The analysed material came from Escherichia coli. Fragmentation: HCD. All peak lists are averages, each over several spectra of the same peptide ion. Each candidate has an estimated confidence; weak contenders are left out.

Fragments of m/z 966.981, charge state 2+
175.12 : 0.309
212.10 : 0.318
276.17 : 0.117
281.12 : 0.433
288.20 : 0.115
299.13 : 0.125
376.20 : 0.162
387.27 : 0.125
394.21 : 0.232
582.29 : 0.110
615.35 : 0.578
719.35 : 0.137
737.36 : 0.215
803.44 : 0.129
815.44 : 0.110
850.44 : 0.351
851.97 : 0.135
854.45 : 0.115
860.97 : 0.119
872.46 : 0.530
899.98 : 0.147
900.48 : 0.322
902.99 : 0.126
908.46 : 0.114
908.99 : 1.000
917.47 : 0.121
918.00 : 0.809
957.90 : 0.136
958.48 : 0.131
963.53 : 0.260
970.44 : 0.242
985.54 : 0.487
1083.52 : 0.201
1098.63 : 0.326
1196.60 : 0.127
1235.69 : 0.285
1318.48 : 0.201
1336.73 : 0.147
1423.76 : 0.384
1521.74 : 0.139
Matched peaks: 175.12 y1, 288.20 y2, 387.27 y3, 970.44 y9, 1083.52 y10, 1196.60 y11, 1521.74 y14, 212.10 b2, 299.13 b3, 737.36 b7, 850.44 b8, 963.53 b9, 815.44 y8-H3PO4, 872.46 y9-H3PO4, 985.54 y10-H3PO4, 1098.63 y11-H3PO4, 1235.69 y12-H3PO4, 1336.73 y13-H3PO4, 1423.76 y14-H3PO4, 860.97 y17-H3PO4++, 281.12 b3-H2O, 394.21 b4-H2O, 582.29 b6-H2O, 719.35 b7-H2O, 918.00 p-H3PO4++
Candidate: NPSISTHLLGSNASS[Phospho]VIR
Confidence in the match: low, 60%
Close rivals: NPSISTHLLGSNAS[Phospho]SVIR (very low, 25%); NPSISTHLLGS[Phospho]NASSVIR (very low, 15%)
Positional isomers that this scan does not fully resolve.
Protein: Universal stress protein UP12 (uspG, P39177)
Protein positions: 115-132